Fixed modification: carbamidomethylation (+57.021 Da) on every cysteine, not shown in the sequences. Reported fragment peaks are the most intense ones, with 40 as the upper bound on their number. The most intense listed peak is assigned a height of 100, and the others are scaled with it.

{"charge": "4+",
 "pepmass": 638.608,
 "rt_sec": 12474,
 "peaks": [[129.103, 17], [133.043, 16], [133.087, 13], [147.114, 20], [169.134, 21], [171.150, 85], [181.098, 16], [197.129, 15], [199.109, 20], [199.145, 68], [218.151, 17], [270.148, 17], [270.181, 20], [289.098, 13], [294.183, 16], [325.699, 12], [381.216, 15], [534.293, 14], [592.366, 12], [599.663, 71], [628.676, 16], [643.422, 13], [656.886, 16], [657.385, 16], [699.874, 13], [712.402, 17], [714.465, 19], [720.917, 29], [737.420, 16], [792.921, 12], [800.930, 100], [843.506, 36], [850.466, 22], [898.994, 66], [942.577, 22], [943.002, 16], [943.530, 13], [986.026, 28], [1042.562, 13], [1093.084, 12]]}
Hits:
- VVAPTISSPVCQEQLVEAGRLVAK: 99%
Modified residues: only the fixed ones | Calculated mass: 2550.3840 Da | Share of listed intensity explained: 89% | Bonds covered: 18 of 23 | Organism: Homo sapiens | Observed mass: 2550.403 Da | Order taken from the database: Q14-L15, G19-V22
Explained peaks:
147.114  y(1)
218.151  y(2)
643.422  y(6)
714.465  y(7)
843.506  y(8)
942.577  y(9)
592.366  y(11)++
656.886  y(12)++
720.917  y(13)++
800.930  y(14)++
534.293  y(14)+++
850.466  y(15)++
898.994  y(16)++
599.663  y(16)+++
628.676  y(17)+++
986.026  y(18)++
1042.562  y(19)++
1093.084  y(20)++
199.145  b(2)
270.181  b(3)
129.103  y(1)-H2O
712.402  y(13)-NH3++
737.420  b(8)-H2O
171.150  a(2)
169.134  internal-PV-CO
181.098  internal-PT-H2O
197.129  internal-PV
199.109  internal-PT
270.148  internal-APT
289.098  internal-CQ
133.043  imm C(cam)
657.385  y(12)++ M+1

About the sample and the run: Origin (species): Homo sapiens. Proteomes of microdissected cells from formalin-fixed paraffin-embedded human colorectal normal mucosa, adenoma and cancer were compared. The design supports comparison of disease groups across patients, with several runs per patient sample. Recorded for this sample: material: colorectal tissue, microdissected cells (FFPE); clinical group: cancer. The protease here was trypsin. Ions fragmented via HCD.